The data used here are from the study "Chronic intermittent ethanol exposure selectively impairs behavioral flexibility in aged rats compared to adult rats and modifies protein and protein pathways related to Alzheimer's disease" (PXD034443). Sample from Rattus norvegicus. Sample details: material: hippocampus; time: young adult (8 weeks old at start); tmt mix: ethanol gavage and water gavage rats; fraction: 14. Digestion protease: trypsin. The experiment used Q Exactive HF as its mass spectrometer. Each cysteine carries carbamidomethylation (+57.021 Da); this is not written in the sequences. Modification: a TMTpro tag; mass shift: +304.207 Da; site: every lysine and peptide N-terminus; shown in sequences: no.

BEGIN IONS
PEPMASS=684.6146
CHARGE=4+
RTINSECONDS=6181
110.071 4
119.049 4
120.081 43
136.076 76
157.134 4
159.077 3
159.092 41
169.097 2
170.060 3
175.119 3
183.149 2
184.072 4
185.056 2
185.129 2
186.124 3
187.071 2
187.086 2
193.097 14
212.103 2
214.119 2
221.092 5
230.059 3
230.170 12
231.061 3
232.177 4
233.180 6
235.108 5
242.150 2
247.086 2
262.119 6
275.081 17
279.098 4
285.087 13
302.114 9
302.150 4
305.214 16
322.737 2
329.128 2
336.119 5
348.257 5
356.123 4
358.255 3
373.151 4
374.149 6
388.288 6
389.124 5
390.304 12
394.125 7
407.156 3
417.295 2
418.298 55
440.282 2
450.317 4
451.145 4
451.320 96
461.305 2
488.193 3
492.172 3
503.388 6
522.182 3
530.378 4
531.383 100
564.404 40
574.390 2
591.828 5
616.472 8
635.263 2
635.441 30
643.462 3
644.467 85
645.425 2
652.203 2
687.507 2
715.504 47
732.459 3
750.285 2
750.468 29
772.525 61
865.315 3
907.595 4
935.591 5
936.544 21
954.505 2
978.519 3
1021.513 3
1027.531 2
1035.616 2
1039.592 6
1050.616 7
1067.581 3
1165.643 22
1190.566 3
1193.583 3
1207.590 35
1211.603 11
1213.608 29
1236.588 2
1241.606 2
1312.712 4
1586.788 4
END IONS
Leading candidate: LLLAGYDDFNCNVWDALK, probability 99%
Mass error: +0.3 ppm; Share of listed intensity explained: 80%; Backbone bonds with an ion: 16 of 17; Measured neutral mass: 2734.429 Da
Peak identities: {"y1": 451.320, "y2": 564.404, "y3": 635.441, "y4": 750.468, "y5": 936.544, "y6": 1035.616, "b1": 418.298, "b2": 531.383, "b3": 644.467, "b4": 715.504, "b5": 772.525, "b6": 935.591, "b7": 1050.616, "b8": 1165.643, "b9": 1312.712, "b11": 1586.788, "y4-H2O": 732.459, "a1": 390.304, "a2": 503.388, "a3": 616.472, "a4": 687.507, "a6": 907.595, "int(LA-CO)": 157.134, "int(DA-CO)": 159.077, "int(LA)": 185.129, "int(NV-CO)": 186.124, "int(DA)": 187.071, "int(GY-CO)": 193.097, "int(NV)": 214.119, "int(GY)": 221.092, "int(DD)": 231.061, "int(LAG)": 242.150, "int(NC-CO)": 247.086, "int(FN)": 262.119, "int(NC)": 275.081, "int(YD)": 279.098, "int(WD)": 302.114, "int(GYD)": 336.119, "int(WDA)": 373.151, "int(CNV)": 374.149, "int(NCN)": 389.124, "int(YDD)": 394.125, "int(AGYD)": 407.156, "int(GYDD)": 451.145, "int(NCNV)": 488.193, "int(DDFN)": 492.172, "imm F": 120.081, "imm Y": 136.076, "imm W": 159.092, "tag ion": 305.214}